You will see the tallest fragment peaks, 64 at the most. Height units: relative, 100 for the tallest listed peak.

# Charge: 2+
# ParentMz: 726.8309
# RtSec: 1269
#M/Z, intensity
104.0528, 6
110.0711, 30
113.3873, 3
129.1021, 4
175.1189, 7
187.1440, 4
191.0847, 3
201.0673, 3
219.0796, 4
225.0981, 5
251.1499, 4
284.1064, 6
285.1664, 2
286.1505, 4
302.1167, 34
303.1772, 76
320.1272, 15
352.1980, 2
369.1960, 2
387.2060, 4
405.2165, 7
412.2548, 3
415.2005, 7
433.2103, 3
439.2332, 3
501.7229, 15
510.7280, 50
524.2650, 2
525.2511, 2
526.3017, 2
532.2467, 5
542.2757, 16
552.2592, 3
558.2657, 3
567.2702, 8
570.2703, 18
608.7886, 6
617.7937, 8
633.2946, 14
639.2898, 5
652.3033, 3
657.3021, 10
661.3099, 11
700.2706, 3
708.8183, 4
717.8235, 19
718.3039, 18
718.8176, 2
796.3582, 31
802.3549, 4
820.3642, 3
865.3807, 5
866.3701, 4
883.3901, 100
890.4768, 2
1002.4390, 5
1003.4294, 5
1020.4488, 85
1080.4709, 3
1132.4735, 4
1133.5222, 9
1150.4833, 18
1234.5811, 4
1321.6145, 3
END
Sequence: MSTIHSYTNDQR [very high, 99%]
Modifications: none; Molecular formula: C59H93N19O22S; Theoretical neutral mass: 1451.6463 Da; Matched intensity: 91%; Bonds covered: 10 of 11; Peptide ends: one end was not made by the enzyme; Stretches of unproven order: N9-D10
Assigned peaks: y7 883.3901, y8 1020.4488, y2 303.1772, y8 2+ 510.7280, b3-H2O 302.1167, y6 796.3582, immonium H 110.0711, p-H2O 2+ 717.8235, b10 1150.4833, b5 570.2703, a5 542.2757, y8-H2O 2+ 501.7229, b3 320.1272, y5 633.2946, y11 2+ 661.3099, b6 657.3021, y9 1133.5222, y10 2+ 617.7937, y9 2+ 567.2702, b4-H2O 415.2005, y1 175.1189, a4 405.2165, y10-H2O 2+ 608.7886, immonium M 104.0528, internal HS 225.0981, y8-H2O 1002.4390, y8-NH3 1003.4294, b6-H2O 639.2898, y7-H2O 865.3807, y4 532.2467, b2 219.0796, b10-H2O 1132.4735, y2-NH3 286.1505, internal IH 251.1499, b7-H2O 802.3549, y7-NH3 866.3701, y10 1234.5811, b4 433.2103, y11-H2O 2+ 652.3033, b5-H2O 552.2592, a2 191.0847, y9-H2O 2+ 558.2657, b7 820.3642, b2-H2O 201.0673, y11 1321.6145, internal STIH 439.2332, internal TIH 352.1980, y2-H2O 285.1664

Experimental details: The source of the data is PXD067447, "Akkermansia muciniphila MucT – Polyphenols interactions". The sample derives from Akkermansia muciniphila ATCC BAA-835. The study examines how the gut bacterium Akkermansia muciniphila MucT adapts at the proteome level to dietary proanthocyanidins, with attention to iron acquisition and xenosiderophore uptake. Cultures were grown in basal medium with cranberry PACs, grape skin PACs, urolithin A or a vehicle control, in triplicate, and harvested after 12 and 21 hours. Sample conditions: strain: MucT (ATCC BAA-835); material: cells; medium: basal medium; treatment: vehicle control; time: 21 h. Enzyme: trypsin. Setup: Orbitrap Exploris 480, HCD.